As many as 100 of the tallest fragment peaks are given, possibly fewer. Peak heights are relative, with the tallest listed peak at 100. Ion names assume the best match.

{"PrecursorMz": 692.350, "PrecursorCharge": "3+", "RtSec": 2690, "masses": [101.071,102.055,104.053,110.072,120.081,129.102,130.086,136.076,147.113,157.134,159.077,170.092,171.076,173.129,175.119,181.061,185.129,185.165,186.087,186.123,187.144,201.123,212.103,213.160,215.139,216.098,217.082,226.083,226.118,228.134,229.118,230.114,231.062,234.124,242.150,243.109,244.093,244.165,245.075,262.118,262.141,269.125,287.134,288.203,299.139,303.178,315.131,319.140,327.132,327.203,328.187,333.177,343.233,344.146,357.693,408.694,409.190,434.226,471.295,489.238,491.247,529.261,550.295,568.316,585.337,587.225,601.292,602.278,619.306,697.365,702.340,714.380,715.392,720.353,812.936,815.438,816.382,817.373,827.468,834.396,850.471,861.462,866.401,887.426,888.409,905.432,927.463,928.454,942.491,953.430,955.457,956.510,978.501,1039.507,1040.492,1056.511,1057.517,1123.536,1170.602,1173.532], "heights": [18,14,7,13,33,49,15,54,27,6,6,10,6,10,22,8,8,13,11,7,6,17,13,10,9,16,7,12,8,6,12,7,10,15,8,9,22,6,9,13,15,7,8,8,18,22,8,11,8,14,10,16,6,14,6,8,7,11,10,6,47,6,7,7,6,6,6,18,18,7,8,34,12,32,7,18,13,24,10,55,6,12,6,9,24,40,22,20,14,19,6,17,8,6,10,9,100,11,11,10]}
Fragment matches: {"147.11": "y1+", "262.14": "y2+", "333.18": "y3+", "434.23": "y4+", "491.25": "y5+", "619.31": "y6+", "720.35": "y7+", "834.40": "y8+", "905.43": "y9+", "343.23": "b3+", "471.30": "b4+", "585.34": "b5+", "714.38": "b6+", "357.69": "b6++", "827.47": "b7+", "942.49": "b8+", "1057.52": "b9+", "529.26": "b9++", "1170.60": "b10+", "129.10": "y1-H2O+", "130.09": "y1-NH3+", "601.29": "y6-H2O+", "602.28": "y6-NH3+", "702.34": "y7-H2O+", "816.38": "y8-H2O+", "817.37": "y8-NH3+", "408.69": "y8-H2O++", "409.19": "y8-NH3++", "887.43": "y9-H2O+", "888.41": "y9-NH3+", "1039.51": "b9-H2O+", "1040.49": "b9-NH3+", "157.13": "internal LA-CO", "159.08": "internal GT", "185.13": "internal LA", "186.09": "internal AN", "187.14": "internal TL-CO", "201.12": "internal LD-CO", "212.10": "internal TQ-H2O", "215.14": "internal TL", "216.10": "internal NT", "226.08": "internal NE-H2O", "229.12": "internal LD", "230.11": "internal TQ", "231.06": "internal DD", "242.15": "internal LQ", "243.11": "internal QN", "244.09": "internal NE", "269.13": "internal ANT-H2O", "287.13": "internal ANT", "344.15": "internal LDD", "101.07": "imm. Q", "102.06": "imm. E"}
Likeliest peptide: KTLQNELDDLANTQGTADK 99%
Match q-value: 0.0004; Protein match: Myosin heavy chain, non-muscle (zip, Q99323); Stretches of unproven order: K1-L3

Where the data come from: The sample analysed here came from Drosophila melanogaster. Sample conditions: strain: w1118; material: ovary; genotype: wild type (control); time: 3-5 days old; treatment: Nxf3 immunoprecipitation; extract: anti-Nxf3 immunoprecipitate, on-bead trypsin digest. Proteins were subjected to digestion with trypsin. The instrument was Q Exactive HF, and the fragmentation method was HCD.